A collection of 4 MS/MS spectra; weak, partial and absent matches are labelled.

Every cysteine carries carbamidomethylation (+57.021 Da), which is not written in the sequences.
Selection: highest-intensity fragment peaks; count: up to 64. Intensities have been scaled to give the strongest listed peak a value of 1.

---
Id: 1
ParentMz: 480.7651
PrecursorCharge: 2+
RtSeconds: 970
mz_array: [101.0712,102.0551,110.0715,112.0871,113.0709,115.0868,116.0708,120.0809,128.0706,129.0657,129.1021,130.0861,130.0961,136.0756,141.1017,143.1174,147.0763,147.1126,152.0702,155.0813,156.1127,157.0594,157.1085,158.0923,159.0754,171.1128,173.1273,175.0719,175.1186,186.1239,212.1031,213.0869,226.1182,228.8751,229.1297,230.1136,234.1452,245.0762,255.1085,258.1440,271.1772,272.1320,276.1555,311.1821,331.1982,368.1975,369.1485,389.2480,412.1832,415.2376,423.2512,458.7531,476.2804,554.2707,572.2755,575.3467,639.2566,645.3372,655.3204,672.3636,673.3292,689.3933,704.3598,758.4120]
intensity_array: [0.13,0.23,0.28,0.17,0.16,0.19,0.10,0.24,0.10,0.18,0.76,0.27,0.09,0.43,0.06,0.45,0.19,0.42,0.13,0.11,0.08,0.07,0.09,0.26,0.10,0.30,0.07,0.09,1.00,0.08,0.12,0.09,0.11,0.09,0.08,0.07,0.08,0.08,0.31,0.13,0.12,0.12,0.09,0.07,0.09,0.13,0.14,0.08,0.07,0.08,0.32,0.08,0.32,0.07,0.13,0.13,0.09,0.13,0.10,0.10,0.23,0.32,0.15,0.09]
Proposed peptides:
- DRNVSTLR (very high)
Ions assigned: 112.09 is imm. R-NH3, 157.11 is y1-H2O, 158.09 is y1-NH3, 175.12 is y1, 255.11 is b2-NH3, 271.18 is y2-NH3, 272.13 is b2, 369.15 is b3-NH3, 389.25 is y3, 423.25 is y7^2, 476.28 is y4, 554.27 is b5-H2O, 572.28 is b5, 575.35 is y5, 655.32 is b6-H2O, 672.36 is y6-NH3, 673.33 is b6, 689.39 is y6

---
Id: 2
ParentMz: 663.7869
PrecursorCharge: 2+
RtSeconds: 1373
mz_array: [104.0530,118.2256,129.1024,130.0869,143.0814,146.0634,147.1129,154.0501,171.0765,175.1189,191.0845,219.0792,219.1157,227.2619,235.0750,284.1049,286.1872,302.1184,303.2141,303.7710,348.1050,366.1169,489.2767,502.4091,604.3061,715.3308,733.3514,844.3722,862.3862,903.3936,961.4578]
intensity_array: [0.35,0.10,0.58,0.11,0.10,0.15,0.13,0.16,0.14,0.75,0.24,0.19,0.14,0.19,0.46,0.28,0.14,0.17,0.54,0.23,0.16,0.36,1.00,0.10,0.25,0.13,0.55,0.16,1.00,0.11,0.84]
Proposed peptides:
- M[Oxidation]SMVEEDGEKR (moderate)
- MSM[Oxidation]VEEDGEKR (very low)
Ions assigned for the first candidate: 104.05 is imm. M, 171.08 is b2-CH4SO, 175.12 is y1, 191.08 is internal SM-CO, 219.08 is internal SM, 235.08 is b2, 286.19 is y2-NH3, 302.12 is b3-CH4SO, 303.21 is y2, 348.11 is b3-H2O, 366.12 is b3, 489.28 is y4, 604.31 is y5, 715.33 is y6-H2O, 733.35 is y6, 844.37 is y7-H2O, 862.39 is y7, 961.46 is y8

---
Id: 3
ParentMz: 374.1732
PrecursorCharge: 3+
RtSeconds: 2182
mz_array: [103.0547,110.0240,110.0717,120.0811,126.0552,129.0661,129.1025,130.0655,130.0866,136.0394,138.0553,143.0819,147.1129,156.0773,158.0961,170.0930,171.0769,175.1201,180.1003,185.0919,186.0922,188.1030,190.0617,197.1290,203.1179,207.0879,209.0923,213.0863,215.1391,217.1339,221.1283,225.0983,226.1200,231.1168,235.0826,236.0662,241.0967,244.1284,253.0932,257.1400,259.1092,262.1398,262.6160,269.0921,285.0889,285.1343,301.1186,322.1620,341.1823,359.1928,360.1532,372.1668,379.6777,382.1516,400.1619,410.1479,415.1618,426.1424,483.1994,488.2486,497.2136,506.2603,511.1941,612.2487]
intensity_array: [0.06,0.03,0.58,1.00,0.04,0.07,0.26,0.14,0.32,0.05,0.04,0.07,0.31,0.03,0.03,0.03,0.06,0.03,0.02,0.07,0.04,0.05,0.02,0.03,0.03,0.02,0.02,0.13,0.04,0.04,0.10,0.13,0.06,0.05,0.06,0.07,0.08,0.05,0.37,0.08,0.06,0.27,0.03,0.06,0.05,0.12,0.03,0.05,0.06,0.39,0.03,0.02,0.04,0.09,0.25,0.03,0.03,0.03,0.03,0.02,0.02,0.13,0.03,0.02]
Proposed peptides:
- NTFDHFPDK (very high)
Ions assigned: 110.07 is imm. H, 120.08 is imm. F, 129.10 is y1-H2O, 130.09 is y1-NH3, 147.11 is y1, 180.10 is y3^2, 185.09 is internal PD-CO, 188.10 is a2, 213.09 is internal PD, 225.10 is internal DH-CO, 244.13 is y2-H2O, 253.09 is internal DH, 257.14 is internal HF-CO, 262.14 is y2, 285.13 is internal HF, 322.16 is y5^2, 341.18 is y3-H2O, 359.19 is y3, 360.15 is internal FPD, 379.68 is y6^2, 400.16 is internal FDH, 488.25 is y4-H2O, 497.21 is internal DHFP, 506.26 is y4

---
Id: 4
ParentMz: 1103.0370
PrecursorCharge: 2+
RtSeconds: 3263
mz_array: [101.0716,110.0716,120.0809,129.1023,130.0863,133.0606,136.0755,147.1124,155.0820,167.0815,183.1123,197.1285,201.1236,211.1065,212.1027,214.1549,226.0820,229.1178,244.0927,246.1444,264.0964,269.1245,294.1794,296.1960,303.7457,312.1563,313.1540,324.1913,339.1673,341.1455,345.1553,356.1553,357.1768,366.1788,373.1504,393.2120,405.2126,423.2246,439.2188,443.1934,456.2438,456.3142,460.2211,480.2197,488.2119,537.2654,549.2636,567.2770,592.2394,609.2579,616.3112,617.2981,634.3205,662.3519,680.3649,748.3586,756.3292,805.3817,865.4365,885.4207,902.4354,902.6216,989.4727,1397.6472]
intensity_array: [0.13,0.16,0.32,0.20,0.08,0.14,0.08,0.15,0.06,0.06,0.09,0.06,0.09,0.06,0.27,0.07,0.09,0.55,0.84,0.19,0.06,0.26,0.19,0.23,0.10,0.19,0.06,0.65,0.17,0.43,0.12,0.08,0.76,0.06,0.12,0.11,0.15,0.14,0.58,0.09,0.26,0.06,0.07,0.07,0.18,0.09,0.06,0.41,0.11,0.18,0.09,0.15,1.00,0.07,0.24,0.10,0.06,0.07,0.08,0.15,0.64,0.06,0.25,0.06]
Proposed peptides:
- [Gln->pyro-Glu]-QVIDQIQGGFFSPGNPNEFK (very high)
Ions assigned: 101.07 is imm. Q, 120.08 is imm. F, 129.10 is y1-H2O, 130.09 is y1-NH3, 147.11 is y1, 155.08 is internal PG, 183.11 is a2, 201.12 is internal ID-CO, 211.11 is b2, 212.10 is internal NP, 229.12 is internal ID, 244.09 is internal DQ, 269.12 is internal PGN, 294.18 is y2, 296.20 is a3, 324.19 is b3, 341.15 is internal PNE, 356.16 is internal SPGN, 357.18 is internal IDQ, 366.18 is internal PGNP, 405.21 is y3-H2O, 423.22 is y3, 439.22 is b4, 456.24 is internal VIDQ, 480.22 is internal PGNPN, 488.21 is internal PNEF, 537.27 is y4, 549.26 is b5-H2O, 567.28 is b5, 609.26 is internal PGNPNE, 616.31 is y5-H2O, 617.30 is y5-NH3, 634.32 is y5, 662.35 is b6-H2O, 680.36 is b6, 748.36 is y6, 805.38 is y7, 865.44 is b8, 885.42 is y8-NH3, 902.44 is y8, 989.47 is y9, 1397.65 is y13

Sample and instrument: Species: Drosophila melanogaster. Digest: trypsin. Mass spectrometer Q Exactive, fragmentation HCD.